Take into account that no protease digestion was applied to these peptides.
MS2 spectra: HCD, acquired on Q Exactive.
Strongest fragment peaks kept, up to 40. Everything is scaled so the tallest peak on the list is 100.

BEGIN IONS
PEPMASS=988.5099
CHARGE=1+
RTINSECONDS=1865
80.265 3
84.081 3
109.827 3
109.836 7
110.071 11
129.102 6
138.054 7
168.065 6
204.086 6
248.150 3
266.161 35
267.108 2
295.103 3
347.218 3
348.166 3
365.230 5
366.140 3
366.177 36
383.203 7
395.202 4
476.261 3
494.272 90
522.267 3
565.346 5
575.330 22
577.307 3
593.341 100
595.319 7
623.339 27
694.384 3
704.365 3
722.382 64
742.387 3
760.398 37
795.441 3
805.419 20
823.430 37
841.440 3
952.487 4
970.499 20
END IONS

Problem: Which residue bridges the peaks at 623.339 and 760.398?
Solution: Gap: 137.059 | Match: histidine (H) | Residue mass: 137.059

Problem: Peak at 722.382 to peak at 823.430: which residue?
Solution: Delta = 101.048; match: threonine (T) (residue mass 101.048).

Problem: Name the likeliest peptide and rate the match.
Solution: VEHKVETF (0.99)

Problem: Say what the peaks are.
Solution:
* 84.081 = Imm-K-NH3
* 110.071 = Imm-H
* 266.161 = int(HK)
* 267.108 = int(EH)
* 365.230 = int(HKV)
* 366.177 = b3
* 395.202 = int(EHK)
* 476.261 = b4-H2O
* 494.272 = b4
* 565.346 = a5
* 575.330 = b5-H2O
* 593.341 = b5
* 623.339 = y5
* 694.384 = a6
* 704.365 = b6-H2O
* 722.382 = b6
* 742.387 = y6-H2O
* 760.398 = y6
* 805.419 = b7-H2O
* 823.430 = b7
* 970.499 = parent-H2O

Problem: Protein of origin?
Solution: Small ribosomal subunit protein eS7 (RPS7, P62081), residues 166 to 173.

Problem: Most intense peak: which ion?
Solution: m/z 593.341 is assigned as b5, that is, the first 5 residues (VEHKV), charge 1+.